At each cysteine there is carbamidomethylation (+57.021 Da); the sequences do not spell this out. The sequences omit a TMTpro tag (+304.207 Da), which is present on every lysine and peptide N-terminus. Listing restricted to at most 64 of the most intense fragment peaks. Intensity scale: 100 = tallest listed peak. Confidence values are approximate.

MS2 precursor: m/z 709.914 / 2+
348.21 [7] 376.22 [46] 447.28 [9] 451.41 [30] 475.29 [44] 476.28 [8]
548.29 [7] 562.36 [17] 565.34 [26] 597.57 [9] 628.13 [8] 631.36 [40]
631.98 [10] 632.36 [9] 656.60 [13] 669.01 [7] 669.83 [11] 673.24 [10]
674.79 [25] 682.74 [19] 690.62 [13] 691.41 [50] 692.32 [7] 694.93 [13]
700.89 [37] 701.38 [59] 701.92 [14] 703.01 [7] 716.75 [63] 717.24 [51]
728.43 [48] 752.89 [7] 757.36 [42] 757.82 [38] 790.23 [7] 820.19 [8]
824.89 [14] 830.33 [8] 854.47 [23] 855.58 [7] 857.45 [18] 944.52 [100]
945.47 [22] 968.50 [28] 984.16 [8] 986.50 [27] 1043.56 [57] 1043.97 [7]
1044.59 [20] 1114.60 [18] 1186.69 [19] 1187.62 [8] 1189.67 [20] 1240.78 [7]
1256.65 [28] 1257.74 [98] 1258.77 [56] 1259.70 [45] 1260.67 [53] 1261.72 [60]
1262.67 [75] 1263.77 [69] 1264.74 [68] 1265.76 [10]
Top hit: AVSEYNK
ID confidence: high
Modified residues: only the fixed ones | Elemental formula: C51[13C]14H105N11[15N]4O19 | Theoretical neutral mass: 1417.8062 Da | Bonds covered: 6 of 6 | Specificity: one end was not made by the enzyme | Stretches of unproven order: none
Peaks accounted for: 451.41 y(1), 565.34 y(2), 728.43 y(3), 857.45 y(4), 944.52 y(5), 1043.56 y(6), 376.22 b(1), 475.29 b(2), 562.36 b(3), 691.41 b(4), 854.47 b(5), 968.50 b(6), 548.29 y(2)-NH3, 348.21 a(1), 447.28 a(2), 701.38 prec-H2O++, 476.28 b(2) M+1, 692.32 b(4) M+1, 855.58 b(5) M+1, 945.47 y(5) M+1

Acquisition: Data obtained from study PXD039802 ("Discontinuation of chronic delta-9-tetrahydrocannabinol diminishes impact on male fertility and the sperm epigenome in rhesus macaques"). Sampled organism(s): Macaca mulatta. Recorded for this sample: run type: fraction series; material: seminal fluid; mixed conditions: pre-THC, moderate THC, heavy THC and post-discontinuation samples plus pooled reference. The digestion used trypsin. Acquisition instrument: Orbitrap Fusion. Expect fragment mass errors of up to 0.5 m/z.